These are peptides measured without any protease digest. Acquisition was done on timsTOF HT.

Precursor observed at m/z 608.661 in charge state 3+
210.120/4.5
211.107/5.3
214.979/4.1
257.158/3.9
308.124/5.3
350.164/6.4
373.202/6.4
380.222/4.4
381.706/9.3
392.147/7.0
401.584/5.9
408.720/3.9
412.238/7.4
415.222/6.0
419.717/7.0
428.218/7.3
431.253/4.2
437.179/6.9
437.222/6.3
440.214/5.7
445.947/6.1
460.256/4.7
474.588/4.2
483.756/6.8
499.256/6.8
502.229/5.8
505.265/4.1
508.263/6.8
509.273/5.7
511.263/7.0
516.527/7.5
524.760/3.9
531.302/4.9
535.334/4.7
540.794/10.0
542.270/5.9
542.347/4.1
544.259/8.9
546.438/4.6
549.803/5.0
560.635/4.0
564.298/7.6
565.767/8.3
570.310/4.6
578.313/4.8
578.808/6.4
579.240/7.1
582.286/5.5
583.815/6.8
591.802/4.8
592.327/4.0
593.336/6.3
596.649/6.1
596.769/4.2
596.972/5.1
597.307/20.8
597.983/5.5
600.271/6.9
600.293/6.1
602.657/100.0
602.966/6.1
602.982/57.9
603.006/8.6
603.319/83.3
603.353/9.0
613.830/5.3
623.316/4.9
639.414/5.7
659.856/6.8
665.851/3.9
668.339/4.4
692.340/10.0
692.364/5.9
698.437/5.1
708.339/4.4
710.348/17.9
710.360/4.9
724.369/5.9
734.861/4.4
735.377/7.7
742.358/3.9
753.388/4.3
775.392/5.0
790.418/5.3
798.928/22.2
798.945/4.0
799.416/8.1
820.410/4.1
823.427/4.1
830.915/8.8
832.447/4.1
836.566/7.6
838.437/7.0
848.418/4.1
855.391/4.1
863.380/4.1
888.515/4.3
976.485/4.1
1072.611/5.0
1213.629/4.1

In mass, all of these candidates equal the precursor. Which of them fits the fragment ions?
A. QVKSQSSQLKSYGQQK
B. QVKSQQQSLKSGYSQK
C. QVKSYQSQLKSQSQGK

Chosen: A (QVKSQSSQLKSYGQQK).

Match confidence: 0.99
Labelled peaks: 210.12 b2-H2O | 211.11 b2-NH3 | 308.12 internal SYG | 373.20 b7++ | 419.72 y7++ | 428.22 b8-H2O++ | 437.22 b8++ | 460.26 y4 | 583.82 y10++ | 592.33 b11-H2O++ | 602.66 prec-H2O+++ | 602.98 prec-NH3+++ | 603.32 prec-NH3+++ M+1 | 623.32 y5 | 692.34 y6-H2O | 710.35 y6 | 734.86 y13++ | 775.39 b14++ | 790.42 y14-NH3++ | 798.93 y14++ | 830.92 b15-NH3++ | 838.44 y7